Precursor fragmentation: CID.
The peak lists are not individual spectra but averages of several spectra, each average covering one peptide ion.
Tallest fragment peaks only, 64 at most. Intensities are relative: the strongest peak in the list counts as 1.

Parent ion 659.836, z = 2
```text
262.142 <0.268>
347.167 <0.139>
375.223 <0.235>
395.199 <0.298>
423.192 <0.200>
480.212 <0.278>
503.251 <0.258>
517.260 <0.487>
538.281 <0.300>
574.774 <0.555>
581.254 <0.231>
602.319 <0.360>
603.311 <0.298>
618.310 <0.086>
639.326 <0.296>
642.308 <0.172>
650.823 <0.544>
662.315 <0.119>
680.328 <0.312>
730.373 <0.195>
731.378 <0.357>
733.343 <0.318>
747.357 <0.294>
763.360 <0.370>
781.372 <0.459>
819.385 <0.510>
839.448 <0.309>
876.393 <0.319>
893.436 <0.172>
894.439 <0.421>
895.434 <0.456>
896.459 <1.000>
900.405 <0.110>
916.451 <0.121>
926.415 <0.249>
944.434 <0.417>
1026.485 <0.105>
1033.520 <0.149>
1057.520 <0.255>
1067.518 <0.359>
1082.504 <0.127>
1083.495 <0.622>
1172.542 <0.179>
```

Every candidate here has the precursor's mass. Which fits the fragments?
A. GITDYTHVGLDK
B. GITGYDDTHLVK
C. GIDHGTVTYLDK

Option: C; peptide: GIDHGTVTYLDK.

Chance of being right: 0.99
Peaks accounted for: 896.46: y8; 574.77: y10 2+; 650.82: precursor-H2O 2+; 517.26: y9 2+; 781.37: b8; 944.43: b9; 763.36: b8-H2O; 680.33: b7; 839.45: y7; 538.28: y4; 395.20: a4; 639.33: y5; 480.21: b5; 1057.52: b10; 926.42: b9-H2O; 375.22: y3; 581.25: b6; 423.19: b4; 1172.54: b11; 1033.52: y9; 916.45: a9; 662.32: b7-H2O